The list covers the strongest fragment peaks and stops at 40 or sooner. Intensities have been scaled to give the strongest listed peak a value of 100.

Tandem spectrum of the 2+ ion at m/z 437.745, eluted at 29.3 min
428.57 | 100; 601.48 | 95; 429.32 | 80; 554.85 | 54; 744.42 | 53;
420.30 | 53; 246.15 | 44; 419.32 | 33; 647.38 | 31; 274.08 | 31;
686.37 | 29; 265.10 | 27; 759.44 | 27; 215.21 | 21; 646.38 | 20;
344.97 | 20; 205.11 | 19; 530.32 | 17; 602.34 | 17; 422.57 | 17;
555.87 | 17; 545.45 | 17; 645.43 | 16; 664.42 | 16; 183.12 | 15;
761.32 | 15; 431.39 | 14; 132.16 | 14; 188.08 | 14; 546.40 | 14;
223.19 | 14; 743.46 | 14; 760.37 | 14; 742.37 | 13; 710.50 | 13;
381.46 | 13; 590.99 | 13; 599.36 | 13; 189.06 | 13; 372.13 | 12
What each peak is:
132.16 y1
246.15 a2
274.08 b2
428.57 p-H2O++
530.32 y5
601.48 y6
602.34 y6 iso1
686.37 b6
743.46 b7
Match: C[Carbamidomethyl]LANKVGL
Reliability: good
PTMs: carbamidomethylation on C1
Elemental formula: C37H67N11O11S
Intensity explained: 34%
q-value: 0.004
Source protein: Alpha-2-macroglobulin (A2M, Q7SIH1)
Species: Bos taurus
Termini: one end was not made by the enzyme

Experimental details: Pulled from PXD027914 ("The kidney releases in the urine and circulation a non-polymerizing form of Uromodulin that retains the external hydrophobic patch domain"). Organism: Homo sapiens. Recorded for this sample: method: Orbitrap Fusion Lumos, chymotrypsin digest, CID. The protease used was chymotrypsin. Fragmented by CID. Fragments were measured at unit resolution, so match them within 0.5 m/z.